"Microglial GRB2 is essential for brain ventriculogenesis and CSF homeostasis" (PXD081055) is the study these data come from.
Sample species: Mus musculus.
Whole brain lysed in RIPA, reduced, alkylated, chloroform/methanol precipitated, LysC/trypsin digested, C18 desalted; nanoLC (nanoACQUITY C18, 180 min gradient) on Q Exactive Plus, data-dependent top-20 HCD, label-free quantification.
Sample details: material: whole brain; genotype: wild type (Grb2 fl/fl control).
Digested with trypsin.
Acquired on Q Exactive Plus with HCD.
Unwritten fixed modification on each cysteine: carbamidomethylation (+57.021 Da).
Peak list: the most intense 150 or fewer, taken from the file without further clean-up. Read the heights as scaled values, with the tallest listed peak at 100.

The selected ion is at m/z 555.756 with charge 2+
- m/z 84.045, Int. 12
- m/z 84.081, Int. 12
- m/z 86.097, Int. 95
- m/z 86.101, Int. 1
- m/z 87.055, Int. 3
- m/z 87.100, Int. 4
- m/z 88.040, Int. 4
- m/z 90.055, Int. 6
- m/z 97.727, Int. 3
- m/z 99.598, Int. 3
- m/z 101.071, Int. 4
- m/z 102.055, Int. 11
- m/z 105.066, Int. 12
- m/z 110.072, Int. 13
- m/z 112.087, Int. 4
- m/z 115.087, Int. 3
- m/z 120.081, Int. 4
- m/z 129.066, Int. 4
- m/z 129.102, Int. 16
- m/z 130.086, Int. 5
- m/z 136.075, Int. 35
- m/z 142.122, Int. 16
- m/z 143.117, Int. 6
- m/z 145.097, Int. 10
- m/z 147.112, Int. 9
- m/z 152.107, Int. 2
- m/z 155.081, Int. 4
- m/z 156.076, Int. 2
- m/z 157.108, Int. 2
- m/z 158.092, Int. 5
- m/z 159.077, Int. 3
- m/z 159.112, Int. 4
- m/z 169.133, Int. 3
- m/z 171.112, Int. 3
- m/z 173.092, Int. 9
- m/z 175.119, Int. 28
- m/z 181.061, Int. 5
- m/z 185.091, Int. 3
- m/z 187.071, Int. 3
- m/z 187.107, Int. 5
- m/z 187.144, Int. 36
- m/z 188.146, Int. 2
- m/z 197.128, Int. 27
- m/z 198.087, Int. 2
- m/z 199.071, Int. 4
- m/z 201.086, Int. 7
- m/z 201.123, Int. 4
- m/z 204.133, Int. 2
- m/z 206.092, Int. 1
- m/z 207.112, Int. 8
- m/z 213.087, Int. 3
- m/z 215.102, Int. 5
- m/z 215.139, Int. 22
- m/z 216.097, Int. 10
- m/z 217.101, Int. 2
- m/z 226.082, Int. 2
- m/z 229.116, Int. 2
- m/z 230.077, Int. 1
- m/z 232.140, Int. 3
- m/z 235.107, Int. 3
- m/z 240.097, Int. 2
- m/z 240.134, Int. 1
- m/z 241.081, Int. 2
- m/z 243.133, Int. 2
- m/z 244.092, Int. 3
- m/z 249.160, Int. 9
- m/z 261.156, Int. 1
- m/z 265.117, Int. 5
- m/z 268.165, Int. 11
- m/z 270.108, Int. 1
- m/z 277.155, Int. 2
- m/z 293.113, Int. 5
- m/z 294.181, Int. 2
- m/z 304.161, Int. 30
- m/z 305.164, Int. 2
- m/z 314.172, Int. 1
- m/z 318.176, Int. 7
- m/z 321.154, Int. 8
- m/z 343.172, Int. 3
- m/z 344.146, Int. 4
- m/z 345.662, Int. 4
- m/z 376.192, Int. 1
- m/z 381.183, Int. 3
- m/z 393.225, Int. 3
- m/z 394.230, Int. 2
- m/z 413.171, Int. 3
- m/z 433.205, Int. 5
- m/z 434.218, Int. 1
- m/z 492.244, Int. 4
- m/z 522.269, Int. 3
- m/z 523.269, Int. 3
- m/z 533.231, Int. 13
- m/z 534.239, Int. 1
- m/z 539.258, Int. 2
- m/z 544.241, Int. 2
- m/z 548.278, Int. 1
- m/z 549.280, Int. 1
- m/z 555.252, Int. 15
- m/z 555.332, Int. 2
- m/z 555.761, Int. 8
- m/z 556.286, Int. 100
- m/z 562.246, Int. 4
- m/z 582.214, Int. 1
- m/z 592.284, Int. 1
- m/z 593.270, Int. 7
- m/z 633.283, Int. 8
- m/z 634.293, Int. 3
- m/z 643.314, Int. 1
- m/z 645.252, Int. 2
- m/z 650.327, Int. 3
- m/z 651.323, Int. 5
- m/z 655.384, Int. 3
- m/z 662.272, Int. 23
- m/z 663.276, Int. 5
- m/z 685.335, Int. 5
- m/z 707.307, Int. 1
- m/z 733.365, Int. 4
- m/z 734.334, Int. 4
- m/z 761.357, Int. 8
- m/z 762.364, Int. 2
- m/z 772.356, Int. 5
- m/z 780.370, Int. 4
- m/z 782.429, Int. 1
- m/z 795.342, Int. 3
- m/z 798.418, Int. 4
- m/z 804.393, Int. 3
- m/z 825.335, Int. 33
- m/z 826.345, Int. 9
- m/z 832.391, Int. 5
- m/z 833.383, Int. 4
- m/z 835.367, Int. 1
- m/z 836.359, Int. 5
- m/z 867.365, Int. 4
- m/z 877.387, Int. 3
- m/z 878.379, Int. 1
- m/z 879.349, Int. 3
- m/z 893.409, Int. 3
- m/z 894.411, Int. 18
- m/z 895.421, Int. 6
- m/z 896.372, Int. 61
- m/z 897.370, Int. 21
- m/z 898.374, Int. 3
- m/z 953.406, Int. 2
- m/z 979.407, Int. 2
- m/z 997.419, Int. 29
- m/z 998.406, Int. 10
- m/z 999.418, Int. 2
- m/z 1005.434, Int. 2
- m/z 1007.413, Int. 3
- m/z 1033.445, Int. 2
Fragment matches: 84.045 [Imm-E-H2O]; 86.097 [Imm-L/I]; 87.055 [Imm-N]; 87.100 [Imm-L/I M+1]; 88.040 [Imm-D]; 102.055 [Imm-E]; 112.087 [Imm-R-NH3]; 136.075 [Imm-Y]; 145.097 [int TA-CO]; 155.081 [int TA-H2O]; 157.108 [y1-H2O]; 158.092 [y1-NH3]; 173.092 [int TA]; 175.119 [y1]; 187.144 [a2]; 188.146 [a2 M+1]; 197.128 [b2-H2O]; 207.112 [int AY-CO]; 215.139 [b2]; 216.097 [int EN-CO]; 217.101 [int EN-CO M+1]; 226.082 [int EN-H2O]; 230.077 [int ND]; 235.107 [int AY]; 244.092 [int EN]; 265.117 [int YE-CO]; 268.165 [b3-H2O]; 293.113 [int YE]; 304.161 [y2]; 305.164 [y2 M+1]; 413.171 [y6 2+]; 533.231 [y4]; 645.252 [y5-NH3]; 662.272 [y5]; 663.276 [y5 M+1]; 825.335 [y6]; 826.345 [y6 M+1]; 879.349 [y7-NH3]; 896.372 [y7]; 897.370 [y7 M+1]; 898.374 [y7 M+2]; 979.407 [y8-H2O]; 997.419 [y8]
Rank 1: ITAYENDER
Est. probability: 99%
PTMs: none
Monoisotopic mass: 1109.4989 Da
Cleavages seen: 7 of 8
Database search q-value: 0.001
Organism: Mus musculus
Peptide ends: one end was not made by the enzyme